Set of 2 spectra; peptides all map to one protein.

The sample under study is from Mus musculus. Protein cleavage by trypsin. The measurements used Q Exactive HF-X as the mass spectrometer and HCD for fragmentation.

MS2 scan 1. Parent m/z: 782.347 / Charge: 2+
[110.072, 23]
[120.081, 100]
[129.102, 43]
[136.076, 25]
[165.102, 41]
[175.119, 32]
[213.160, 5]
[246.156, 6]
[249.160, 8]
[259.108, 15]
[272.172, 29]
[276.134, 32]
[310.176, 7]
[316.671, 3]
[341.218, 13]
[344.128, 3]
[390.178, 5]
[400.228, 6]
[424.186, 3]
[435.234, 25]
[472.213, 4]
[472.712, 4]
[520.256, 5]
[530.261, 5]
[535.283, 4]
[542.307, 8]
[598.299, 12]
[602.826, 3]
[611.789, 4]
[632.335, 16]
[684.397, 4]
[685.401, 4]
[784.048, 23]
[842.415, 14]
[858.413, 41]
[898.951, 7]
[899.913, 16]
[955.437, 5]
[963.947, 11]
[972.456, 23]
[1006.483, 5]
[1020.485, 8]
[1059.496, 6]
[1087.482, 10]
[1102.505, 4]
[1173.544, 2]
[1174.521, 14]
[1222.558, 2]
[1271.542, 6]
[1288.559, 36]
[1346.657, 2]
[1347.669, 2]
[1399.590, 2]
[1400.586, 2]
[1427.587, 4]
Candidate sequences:
1. FQNSDNPYYYPR (99%)
Peak identities:
mz,ion
120.08,imm(F)
858.41,y6+
1288.56,y10+
276.13,b2+
175.12,y1+
272.17,y2+
435.23,y3+
136.08,imm(Y)
972.46,y7+
259.11,b2-NH3+
1174.52,y9+
598.30,y4+
1087.48,y8+
1271.54,y10-NH3+
390.18,b3+
955.44,y7-NH3+
424.19,int(PYY)
1400.59,y11-NH3+ M+1
1399.59,y11-NH3+

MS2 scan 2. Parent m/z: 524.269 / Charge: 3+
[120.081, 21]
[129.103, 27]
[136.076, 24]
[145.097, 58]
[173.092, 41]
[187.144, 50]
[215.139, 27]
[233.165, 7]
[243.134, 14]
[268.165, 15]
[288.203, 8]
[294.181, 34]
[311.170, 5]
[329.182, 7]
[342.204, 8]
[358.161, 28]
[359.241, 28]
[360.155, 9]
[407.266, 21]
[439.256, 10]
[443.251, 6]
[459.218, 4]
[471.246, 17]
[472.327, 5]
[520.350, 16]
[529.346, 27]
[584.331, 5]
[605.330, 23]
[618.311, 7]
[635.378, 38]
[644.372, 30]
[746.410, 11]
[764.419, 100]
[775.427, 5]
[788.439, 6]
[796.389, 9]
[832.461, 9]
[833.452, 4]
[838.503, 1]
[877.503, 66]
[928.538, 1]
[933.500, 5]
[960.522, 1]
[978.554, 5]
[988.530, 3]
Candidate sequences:
1. FKLEDYMDGLAIR (99%)
Peak identities:
mz,ion
644.37,y6+
359.24,y3+
529.35,y5+
136.08,imm(Y)
120.08,imm(F)
796.39,b6+
288.20,y2+
472.33,y4+

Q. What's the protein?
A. Telomerase-binding protein EST1A (Smg6, P61406).

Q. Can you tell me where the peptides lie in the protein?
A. FQNSDNPYYYPR (500-511), FKLEDYMDGLAIR (697-709).

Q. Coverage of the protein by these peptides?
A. Coverage = 25/1418 residues = 2%.